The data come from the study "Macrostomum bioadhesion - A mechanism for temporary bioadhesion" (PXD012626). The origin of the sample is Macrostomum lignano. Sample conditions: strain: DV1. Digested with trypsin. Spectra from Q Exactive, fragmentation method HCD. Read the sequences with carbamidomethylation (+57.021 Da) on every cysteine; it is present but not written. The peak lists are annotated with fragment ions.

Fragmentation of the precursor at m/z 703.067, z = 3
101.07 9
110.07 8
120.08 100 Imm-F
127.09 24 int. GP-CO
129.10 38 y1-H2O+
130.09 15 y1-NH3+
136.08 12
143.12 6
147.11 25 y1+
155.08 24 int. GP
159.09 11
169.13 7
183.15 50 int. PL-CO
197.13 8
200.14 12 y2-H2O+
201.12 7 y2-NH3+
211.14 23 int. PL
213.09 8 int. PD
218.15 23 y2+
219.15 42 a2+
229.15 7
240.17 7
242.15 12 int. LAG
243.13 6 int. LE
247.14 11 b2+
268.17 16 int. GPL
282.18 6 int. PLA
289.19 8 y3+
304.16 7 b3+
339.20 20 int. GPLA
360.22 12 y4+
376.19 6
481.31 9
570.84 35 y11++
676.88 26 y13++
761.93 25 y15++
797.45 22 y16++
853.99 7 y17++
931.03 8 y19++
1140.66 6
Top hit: VFGPLAGLPDPTRLALEAAAK
Match confidence: 0.99
Alternative assignments: none found
Modified residues: none; Elemental formula: C97H159N25O27; Calculated mass: 2106.1837 Da; Backbone bonds with an ion: 11 of 20; Residues whose order the peaks leave open: V1-F2, G7-L8, P9-D10, P11-E17